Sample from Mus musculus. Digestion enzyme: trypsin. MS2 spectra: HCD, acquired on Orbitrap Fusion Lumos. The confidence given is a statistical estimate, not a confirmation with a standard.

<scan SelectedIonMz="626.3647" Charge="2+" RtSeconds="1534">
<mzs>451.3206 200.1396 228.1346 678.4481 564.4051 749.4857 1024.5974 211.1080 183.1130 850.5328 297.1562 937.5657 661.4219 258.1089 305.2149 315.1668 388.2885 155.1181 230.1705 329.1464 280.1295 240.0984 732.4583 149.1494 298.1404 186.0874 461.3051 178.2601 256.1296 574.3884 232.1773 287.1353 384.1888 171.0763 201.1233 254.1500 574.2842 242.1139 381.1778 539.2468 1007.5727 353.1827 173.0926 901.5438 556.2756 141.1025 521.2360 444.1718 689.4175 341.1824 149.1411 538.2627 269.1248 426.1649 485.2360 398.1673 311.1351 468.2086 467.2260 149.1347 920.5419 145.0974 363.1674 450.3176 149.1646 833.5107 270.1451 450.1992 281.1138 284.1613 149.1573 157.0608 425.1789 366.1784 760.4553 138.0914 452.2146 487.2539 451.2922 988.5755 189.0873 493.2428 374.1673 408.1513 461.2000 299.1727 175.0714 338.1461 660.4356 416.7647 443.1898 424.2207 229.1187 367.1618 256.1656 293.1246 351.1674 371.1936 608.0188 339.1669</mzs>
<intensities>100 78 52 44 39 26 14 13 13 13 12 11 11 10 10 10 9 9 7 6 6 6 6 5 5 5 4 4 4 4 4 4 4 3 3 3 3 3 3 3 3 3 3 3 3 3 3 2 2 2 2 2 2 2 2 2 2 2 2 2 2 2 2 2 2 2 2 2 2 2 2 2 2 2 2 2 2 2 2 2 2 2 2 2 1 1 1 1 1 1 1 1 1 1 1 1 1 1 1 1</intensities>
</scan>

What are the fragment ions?
* 145.0974 = internal-TA-CO
* 157.0608 = internal-SS-H2O
* 171.0763 = internal-ST-H2O
* 173.0926 = internal-TA
* 175.0714 = internal-SS
* 183.1130 = internal-LS-H2O
* 186.0874 = internal-AN
* 189.0873 = internal-ST
* 200.1396 = a2+
* 201.1233 = internal-LS
* 211.1080 = b2-NH3+
* 228.1346 = b2+
* 269.1248 = internal-TAN-H2O
* 287.1353 = internal-TAN
* 297.1562 = b3-H2O+
* 298.1404 = b3-NH3+
* 299.1727 = internal-ANL
* 305.2149 = cleaved tag
* 315.1668 = b3+
* 374.1673 = internal-STAN
* 384.1888 = b4-H2O+
* 416.7647 = y5-H2O++
* 451.3206 = y1+
* 485.2360 = b5-H2O+
* 556.2756 = b6-H2O+
* 564.4051 = y2+
* 574.2842 = b6+
* 660.4356 = y3-H2O+
* 661.4219 = y3-NH3+
* 678.4481 = y3+
* 732.4583 = y4-NH3+
* 749.4857 = y4+
* 833.5107 = y5-NH3+
* 850.5328 = y5+
* 920.5419 = y6-NH3+
* 937.5657 = y6+
* 1007.5727 = y7-NH3+
* 1024.5974 = y7+

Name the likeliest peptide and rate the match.
* NLSSTANLK[TMTpro] - 99%

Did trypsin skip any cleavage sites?
It has none.

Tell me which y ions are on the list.
y1, y2, y3, y4, y5, y6 and y7.

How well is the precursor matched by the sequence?
The error is -0.5 ppm relative to the theoretical m/z of 626.3650.